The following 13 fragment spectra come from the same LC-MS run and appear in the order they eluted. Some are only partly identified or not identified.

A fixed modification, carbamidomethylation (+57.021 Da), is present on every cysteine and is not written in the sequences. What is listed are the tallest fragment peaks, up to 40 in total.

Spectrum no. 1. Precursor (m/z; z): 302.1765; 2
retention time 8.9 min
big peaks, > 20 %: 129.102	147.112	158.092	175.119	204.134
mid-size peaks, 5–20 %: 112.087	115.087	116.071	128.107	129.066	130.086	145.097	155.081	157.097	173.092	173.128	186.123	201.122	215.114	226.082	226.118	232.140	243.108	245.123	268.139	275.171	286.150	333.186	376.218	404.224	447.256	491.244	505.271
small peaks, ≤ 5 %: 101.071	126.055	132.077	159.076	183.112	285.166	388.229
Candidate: GVATAGK 90%
Chemical formula: C25H46N8O9
Backbone bonds with an ion: 5 of 6
Order not shown by the fragments: G1-V2
Interpreted peaks: y1 at 147.112, y2 at 204.134, y3 at 275.171, y4 at 376.218, y5 at 447.256, b2 at 157.097, y1-17 at 130.086, y2-18 at 186.123, a2 at 129.102, internal-AG-28 at 101.071, internal-AG at 129.066, internal-AT-28 at 145.097, internal-AT-18 at 155.081, internal-AT at 173.092

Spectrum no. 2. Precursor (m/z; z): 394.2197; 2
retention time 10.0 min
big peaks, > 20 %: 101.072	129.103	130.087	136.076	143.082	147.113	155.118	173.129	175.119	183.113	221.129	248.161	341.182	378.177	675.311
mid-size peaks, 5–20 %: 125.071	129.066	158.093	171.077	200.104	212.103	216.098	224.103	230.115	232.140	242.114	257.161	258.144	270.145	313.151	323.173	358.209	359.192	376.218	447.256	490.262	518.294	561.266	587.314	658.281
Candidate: LSPNTQK 90%
Chemical formula: C33H58N10O12
Backbone bonds with an ion: 4 of 6
Order not shown by the fragments: L1-S2, T5-Q6
Interpreted peaks: y1 at 147.113, y3 at 376.218, y4 at 490.262, y5 at 587.314, y1-18 at 129.103, y1-17 at 130.087, y2-18 at 257.161, y2-17 at 258.144, y3-18 at 358.209, y3-17 at 359.192, b2-18 at 183.113, a2 at 173.129, internal-PNT at 313.151, imm. Q at 101.072

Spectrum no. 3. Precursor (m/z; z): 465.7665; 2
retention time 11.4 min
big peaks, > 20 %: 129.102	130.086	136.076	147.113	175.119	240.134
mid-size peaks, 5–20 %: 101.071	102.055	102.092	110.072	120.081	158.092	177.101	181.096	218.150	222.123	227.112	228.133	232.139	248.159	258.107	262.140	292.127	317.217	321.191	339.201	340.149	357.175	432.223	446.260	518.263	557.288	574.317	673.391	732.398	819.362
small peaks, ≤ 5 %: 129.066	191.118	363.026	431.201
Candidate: EKVQEVAK 98%
Chemical formula: C40H71N11O14
Backbone bonds with an ion: 6 of 7
Order not shown by the fragments: E1-K2
Interpreted peaks: y1 at 147.113, y2 at 218.150, y3 at 317.217, y4 at 446.260, y5 at 574.317, y6 at 673.391, y1-18 at 129.102, y1-17 at 130.086, y5-17 at 557.288, b2-18 at 240.134, b3-18 at 339.201, a1 at 102.055, internal-VQE at 357.175, imm. Q at 101.071

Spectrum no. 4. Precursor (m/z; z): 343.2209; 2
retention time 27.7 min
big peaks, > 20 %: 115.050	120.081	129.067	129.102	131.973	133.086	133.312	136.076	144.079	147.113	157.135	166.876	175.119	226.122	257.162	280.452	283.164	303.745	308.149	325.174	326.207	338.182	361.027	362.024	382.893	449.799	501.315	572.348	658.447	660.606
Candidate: unknown

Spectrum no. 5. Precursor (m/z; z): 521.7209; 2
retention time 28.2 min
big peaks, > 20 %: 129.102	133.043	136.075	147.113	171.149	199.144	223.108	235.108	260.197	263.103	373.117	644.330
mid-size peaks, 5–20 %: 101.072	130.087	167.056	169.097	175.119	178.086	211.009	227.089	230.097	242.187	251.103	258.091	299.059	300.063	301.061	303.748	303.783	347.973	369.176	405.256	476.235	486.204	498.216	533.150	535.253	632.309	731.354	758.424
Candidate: unassigned

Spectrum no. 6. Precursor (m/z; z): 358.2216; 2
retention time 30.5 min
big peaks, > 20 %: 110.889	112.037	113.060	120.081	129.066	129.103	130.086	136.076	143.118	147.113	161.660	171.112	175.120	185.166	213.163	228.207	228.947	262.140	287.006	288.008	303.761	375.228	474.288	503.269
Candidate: AGIVLDK 90%
Chemical formula: C32H58N8O10
Backbone bonds with an ion: 5 of 6
Order not shown by the fragments: A1-G2
Interpreted peaks: y1 at 147.113, y2 at 262.140, y3 at 375.228, y4 at 474.288, b2 at 129.066, y1-18 at 129.103, y1-17 at 130.086

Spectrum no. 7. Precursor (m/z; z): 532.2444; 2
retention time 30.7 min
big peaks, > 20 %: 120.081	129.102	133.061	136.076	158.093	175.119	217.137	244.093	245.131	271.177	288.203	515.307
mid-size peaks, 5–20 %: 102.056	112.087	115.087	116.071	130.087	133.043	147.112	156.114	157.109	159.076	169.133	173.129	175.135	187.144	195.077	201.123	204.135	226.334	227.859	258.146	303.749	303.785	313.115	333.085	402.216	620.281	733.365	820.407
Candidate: DQSICGDLR 90%
Chemical formula: C41H70N14O17S
Backbone bonds with an ion: 5 of 8
Order not shown by the fragments: D1-Q2, C5-D7
Interpreted peaks: y1 at 175.119, y2 at 288.203, y5 at 620.281, y6 at 733.365, b2 at 244.093, y1-18 at 157.109, y1-17 at 158.093, y2-17 at 271.177, b3-18 at 313.115, internal-SI-28 at 173.129, internal-SI at 201.123, internal-CGD at 333.085, imm. R-17 at 112.087, imm. C(cam) at 133.043

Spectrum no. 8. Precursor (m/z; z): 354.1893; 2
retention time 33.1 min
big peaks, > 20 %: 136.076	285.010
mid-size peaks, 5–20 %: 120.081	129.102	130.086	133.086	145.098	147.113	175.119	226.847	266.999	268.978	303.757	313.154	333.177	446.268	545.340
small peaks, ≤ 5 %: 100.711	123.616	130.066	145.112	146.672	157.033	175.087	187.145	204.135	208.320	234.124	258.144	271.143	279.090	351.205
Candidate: no peptide assigned

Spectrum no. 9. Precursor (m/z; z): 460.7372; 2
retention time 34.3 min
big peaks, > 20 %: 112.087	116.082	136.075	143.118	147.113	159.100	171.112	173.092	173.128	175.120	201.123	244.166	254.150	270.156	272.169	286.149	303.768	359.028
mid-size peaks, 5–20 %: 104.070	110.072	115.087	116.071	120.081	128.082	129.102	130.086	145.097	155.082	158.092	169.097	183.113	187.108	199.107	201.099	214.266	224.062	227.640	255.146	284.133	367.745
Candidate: unassigned

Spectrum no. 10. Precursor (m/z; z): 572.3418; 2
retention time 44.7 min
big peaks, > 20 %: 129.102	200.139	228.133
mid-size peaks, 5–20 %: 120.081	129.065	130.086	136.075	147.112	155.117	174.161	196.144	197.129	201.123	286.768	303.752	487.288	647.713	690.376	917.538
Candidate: none found

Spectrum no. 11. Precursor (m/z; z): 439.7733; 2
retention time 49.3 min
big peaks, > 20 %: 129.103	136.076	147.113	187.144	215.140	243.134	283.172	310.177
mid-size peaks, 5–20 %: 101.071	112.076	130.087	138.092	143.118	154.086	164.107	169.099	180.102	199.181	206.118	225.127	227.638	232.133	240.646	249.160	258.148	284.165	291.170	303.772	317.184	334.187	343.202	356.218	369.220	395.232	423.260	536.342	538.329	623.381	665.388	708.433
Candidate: KDVLLYK 35% or LLDILYK picked at isotope +1 20%
Another sequence also explains some of the peaks.
Interpreted peaks, taking the likeliest candidate: y1 at 147.113, y2 at 310.177, y3 at 423.260, y4 at 536.342, b3 at 343.202, y1-18 at 129.103, y1-17 at 130.087, imm. Y at 136.076

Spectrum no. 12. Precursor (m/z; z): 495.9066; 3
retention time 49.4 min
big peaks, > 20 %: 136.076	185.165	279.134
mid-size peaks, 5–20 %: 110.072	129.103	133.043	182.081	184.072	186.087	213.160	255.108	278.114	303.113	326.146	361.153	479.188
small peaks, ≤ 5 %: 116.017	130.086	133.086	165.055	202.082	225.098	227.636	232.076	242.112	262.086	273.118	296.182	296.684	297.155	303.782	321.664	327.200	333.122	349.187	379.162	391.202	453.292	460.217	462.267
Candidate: no reliable match

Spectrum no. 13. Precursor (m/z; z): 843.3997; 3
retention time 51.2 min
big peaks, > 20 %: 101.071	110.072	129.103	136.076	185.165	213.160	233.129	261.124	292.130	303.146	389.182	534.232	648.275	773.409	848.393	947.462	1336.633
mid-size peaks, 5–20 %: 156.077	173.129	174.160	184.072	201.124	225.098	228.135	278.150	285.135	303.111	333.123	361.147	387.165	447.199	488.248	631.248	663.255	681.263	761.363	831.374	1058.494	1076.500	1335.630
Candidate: unassigned

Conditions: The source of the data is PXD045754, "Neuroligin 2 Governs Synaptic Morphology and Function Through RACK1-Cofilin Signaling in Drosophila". The specimen is from Drosophila melanogaster. The study asks how Drosophila Neuroligin 2 (DNlg2) controls F-actin assembly at the neuromuscular junction. Mass spectrometry was used to find DNlg2-interacting proteins. One experiment used GFP-Trap pull-down of EGFP-tagged DNlg2 against a GFP-only control. The other used GST pull-downs of the extracellular and intracellular DNlg2 fragments incubated with adult fly head lysate. Sample details: extract: affinity pull-down. Digestion: trypsin. Spectra were recorded on Q Exactive using HCD fragmentation.